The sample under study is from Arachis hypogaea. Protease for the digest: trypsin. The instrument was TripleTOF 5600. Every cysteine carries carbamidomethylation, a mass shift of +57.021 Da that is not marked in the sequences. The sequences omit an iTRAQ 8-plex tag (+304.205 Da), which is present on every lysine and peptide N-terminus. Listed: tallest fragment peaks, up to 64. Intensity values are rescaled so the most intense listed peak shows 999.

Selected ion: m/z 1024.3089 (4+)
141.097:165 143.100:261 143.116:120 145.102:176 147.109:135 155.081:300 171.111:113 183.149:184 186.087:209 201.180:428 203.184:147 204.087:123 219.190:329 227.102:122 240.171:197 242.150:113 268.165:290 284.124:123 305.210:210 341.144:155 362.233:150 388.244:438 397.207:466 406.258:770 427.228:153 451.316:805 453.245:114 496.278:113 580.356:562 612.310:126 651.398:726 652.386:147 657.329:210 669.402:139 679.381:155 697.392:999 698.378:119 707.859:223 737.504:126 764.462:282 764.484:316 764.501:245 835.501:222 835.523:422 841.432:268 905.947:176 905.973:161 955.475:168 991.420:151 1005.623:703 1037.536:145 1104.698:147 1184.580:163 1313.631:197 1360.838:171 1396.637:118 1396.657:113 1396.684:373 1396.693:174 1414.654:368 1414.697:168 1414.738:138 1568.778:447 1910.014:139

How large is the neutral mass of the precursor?
The value is 4093.206 Da, the product of (m/z − 1.00728) and 4.

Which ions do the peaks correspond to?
{"155.081": "int(PG)", "171.111": "int(GI)", "186.087": "int(GQ)", "227.102": "int(PE)", "242.150": "int(GIA)", "268.165": "int(PGI)", "305.210": "whole tag", "341.144": "int(PEN)", "397.207": "int(PGIE)", "406.258": "b1", "451.316": "y1", "453.245": "b6-H2O^2+", "496.278": "int(PGIEV)", "580.356": "y2", "651.398": "y3", "657.329": "b9^2+", "669.402": "a4", "679.381": "b4-H2O", "697.392": "b4", "707.859": "b10^2+", "764.484": "y4", "835.523": "y5", "841.432": "b13^2+", "905.947": "b14^2+", "955.475": "b15^2+", "1005.623": "y7", "1037.536": "b7", "1104.698": "y8", "1184.580": "b8", "1313.631": "b9", "1396.684": "b10-H2O", "1414.697": "b10", "1568.778": "b12"}

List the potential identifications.
TPGHPENFETPGIEVTTGPLGQGIANAVGLALAEK
Posterior probability: 0.99

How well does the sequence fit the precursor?
The mass error is +2.9 ppm, as the calculated m/z is 1024.3059.

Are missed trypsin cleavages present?
Count: 0.